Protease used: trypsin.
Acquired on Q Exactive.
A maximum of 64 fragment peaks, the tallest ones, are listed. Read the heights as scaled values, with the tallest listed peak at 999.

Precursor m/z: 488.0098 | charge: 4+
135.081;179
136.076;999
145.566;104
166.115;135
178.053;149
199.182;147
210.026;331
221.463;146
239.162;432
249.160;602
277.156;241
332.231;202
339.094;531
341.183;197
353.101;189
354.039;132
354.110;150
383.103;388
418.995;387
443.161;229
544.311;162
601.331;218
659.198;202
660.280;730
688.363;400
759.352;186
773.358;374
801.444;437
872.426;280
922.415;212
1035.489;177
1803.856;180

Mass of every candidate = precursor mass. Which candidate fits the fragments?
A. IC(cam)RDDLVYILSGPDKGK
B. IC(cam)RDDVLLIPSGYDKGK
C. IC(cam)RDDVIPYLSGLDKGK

A. Counting the matched b and y ions gives 9 for A, 4 for B and 4 for C.

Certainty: near certain, 99%
Fragment matches: {"136.076": "imm. Y", "249.160": "int(YI-CO)", "277.156": "int(YI)", "332.231": "y3", "341.183": "int(PDK)", "544.311": "y5", "601.331": "y6", "660.280": "b5", "688.363": "y7", "773.358": "b6", "801.444": "y8", "872.426": "b7", "1035.489": "b8"}